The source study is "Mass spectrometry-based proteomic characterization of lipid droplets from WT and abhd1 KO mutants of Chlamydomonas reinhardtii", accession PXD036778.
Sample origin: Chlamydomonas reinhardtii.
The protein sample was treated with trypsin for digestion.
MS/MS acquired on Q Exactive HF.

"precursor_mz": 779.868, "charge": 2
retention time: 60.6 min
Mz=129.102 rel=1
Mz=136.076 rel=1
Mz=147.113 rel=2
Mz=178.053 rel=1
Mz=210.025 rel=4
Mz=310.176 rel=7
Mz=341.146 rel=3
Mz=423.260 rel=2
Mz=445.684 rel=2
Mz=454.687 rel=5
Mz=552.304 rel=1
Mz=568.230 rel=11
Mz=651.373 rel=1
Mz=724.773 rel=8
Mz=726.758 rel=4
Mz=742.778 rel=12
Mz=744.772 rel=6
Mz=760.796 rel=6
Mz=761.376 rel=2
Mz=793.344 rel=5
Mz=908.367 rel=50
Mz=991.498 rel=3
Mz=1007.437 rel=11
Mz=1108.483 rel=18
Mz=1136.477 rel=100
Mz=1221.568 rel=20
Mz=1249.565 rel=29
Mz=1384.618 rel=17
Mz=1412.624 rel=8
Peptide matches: unidentified
Precursor neutral mass: 1557.721 Da